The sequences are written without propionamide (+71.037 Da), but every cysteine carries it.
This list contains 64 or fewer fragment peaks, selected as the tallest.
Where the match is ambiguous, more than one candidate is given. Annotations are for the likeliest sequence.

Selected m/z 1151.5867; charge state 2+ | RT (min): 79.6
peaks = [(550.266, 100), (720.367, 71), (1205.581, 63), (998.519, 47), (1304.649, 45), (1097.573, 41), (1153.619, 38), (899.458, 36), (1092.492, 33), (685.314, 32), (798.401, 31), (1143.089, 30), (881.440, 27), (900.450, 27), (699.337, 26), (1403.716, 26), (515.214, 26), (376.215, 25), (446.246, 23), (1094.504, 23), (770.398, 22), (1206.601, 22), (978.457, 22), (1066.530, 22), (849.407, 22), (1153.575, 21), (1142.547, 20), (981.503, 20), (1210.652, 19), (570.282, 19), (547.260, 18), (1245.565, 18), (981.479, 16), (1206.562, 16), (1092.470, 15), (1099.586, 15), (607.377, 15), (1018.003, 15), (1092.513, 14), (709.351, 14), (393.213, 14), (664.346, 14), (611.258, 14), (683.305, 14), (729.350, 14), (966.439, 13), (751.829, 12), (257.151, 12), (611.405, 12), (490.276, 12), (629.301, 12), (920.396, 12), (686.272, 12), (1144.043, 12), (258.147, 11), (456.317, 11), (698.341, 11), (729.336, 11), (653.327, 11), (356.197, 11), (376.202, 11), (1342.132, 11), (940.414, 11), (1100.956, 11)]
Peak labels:
550.266,y4
720.367,y6
1205.581,y10
998.519,b10
1304.649,y11
1097.573,b11
899.458,b9
1092.492,y9
685.314,b7
798.401,b8
1143.089,precursor-17^2+
881.440,b9-18
1403.716,y12
376.215,y3
770.398,a8
978.457,y8
1066.530,y19^2+
849.407,y7
1210.652,b12
570.282,b6
981.479,b10-17
258.147,y2-17
Match: VAVGQDDLTVVLNEEGICTQK
Chance of being right: 99%
Formula: C97H164N26O36S; Share of listed intensity explained: 53%; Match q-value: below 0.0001; Source protein: Vam6/Vps39-like protein (VPS39, Q96JC1); Residues: 218-238; Taxon: Homo sapiens; Measured neutral mass: 2301.159 Da; Residues the ladder does not order: V1-A2, V3-D6, G16-I17, T19-K21

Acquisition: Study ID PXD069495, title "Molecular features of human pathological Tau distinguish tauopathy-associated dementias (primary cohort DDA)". This sample is of Homo sapiens origin. Cleavage enzyme: trypsin. The instrument was timsTOF Pro.